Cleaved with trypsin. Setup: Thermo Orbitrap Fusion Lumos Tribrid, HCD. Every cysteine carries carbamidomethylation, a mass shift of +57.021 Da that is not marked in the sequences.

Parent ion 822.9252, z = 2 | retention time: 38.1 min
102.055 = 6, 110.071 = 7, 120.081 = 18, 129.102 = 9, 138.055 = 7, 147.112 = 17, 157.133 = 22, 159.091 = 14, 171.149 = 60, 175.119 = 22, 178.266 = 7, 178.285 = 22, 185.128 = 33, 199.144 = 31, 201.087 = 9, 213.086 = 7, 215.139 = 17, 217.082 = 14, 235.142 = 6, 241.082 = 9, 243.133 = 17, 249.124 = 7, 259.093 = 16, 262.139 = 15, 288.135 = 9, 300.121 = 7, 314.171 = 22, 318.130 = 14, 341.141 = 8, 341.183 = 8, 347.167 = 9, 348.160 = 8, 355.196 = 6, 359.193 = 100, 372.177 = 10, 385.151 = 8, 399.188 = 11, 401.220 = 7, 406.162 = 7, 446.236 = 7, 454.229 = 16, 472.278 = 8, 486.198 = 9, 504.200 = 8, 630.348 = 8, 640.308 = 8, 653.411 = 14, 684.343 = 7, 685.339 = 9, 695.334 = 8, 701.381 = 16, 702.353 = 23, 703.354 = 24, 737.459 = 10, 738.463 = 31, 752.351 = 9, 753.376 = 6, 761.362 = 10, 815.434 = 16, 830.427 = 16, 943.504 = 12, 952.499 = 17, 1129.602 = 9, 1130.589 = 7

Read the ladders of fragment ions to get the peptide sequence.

The precursor is at m/z 822.9252, its charge is 2+, and its neutral mass is 1643.836 Da.

y ions: C-terminus first, starting mass water plus a proton (19.018):
y1 147.112: +128.094 = K
y2 262.139: +115.027 = D
y3 359.193: +97.054 = P
y4 472.278: +113.085 = L/I
y6 630.348: +158.070 = perhaps A + S, or G + T (order unknown)
y7 701.381: +71.033 = A
y8 830.427: +129.046 = E
y9 943.504: +113.077 = L/I
y10 1129.602: +186.098 = W
Going from the last y ion to the whole peptide (MH+): 515.24 = unidentified residues

In the b series, reading runs from the N-terminus and begins at a proton (1.007):
b2 199.144: +198.137 = a gap consistent with V + V
b(n) 702.353: +503.209 = unidentified residues
b(n) 815.434: +113.081 = L/I

Given the precursor mass, the b ion at 199.144 and the y ion at 1129.602 break bonds that are 317.10 apart: perhaps M + W (order unknown)

So far the sequence reads {198.137}{317.10}WLEA{158.070}LPDK, with masses in place of the unread parts. L is written for L/I.

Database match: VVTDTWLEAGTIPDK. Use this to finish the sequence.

198.137 = VV (calculated 198.137)
317.10 = TDT (calculated 317.122)
158.070 = GT (calculated 158.069)
Calculated mass 1643.841 Da; observed 1643.836 Da.

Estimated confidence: 0.99
Annotation:
* 147.112 = y1
* 262.139 = y2
* 359.193 = y3
* 472.278 = y4
* 630.348 = y6
* 701.381 = y7
* 830.427 = y8
* 943.504 = y9
* 1129.602 = y10
* 199.144 = b2
* 702.353 = b6
* 815.434 = b7
* 129.102 = y1-H2O
* 341.183 = y3-H2O
* 684.343 = b6-H2O
* 171.149 = a2
* 300.121 = TDT-H2O internal
* 314.171 = LEA internal
* 318.130 = TDT internal
* 401.220 = TWL internal
* 102.055 = imm(E)
* 159.091 = imm(W)